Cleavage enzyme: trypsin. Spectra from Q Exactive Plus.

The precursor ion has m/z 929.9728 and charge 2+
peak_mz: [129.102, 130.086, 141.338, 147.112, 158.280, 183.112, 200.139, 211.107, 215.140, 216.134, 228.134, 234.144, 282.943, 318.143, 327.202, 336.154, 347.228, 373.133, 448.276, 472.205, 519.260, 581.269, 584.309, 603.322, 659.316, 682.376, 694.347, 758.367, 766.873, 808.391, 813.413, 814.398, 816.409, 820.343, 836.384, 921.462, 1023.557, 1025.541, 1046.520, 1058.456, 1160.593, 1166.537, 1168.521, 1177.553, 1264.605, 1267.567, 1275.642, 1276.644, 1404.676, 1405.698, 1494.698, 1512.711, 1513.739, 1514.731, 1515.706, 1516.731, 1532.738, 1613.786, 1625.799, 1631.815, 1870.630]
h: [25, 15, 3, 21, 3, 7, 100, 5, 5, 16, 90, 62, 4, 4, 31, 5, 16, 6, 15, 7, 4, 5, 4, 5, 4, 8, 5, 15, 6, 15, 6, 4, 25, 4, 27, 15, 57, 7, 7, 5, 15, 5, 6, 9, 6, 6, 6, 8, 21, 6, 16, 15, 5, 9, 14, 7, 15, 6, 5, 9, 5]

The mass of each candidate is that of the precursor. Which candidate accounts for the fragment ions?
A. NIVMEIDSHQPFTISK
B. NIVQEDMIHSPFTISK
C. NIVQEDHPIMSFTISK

C; NIVQEDHPIMSFTISK.

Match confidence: near certain, 99%
Peak assignments: a2 at 200.139 | b2 at 228.134 | y2 at 234.144 | y9 at 1023.557 | b3 at 327.202 | b7 at 836.384 | y14^2 at 816.409 | y1-18 at 129.102 | y12 at 1404.676 | y1 at 147.112 | y2-18 at 216.134 | y3 at 347.228 | b13-18 at 1494.698 | y13-17^2 at 758.367 | precursor-17^2 at 921.462 | y13 at 1532.738 | b13 at 1512.711 | y10 at 1160.593 | y4 at 448.276 | y1-17 at 130.086 | a7 at 808.391 | y13-17 at 1515.706 | b10 at 1177.553 | y14 at 1631.815 | y13-18 at 1514.731 | y11 13C at 1276.644 | y6 at 682.376 | int(VQED) at 472.205 | b9 at 1046.520 | y14-18 at 1613.786 | y11 at 1275.642 | y13^2 at 766.873 | y7 at 813.413 | int(QED) at 373.133 | b11 at 1264.605 | int(TI) at 215.140 | b2-17 at 211.107 | b14 at 1625.799 | int(SFT) at 336.154 | b5 at 584.309 | int(SFT-18) at 318.143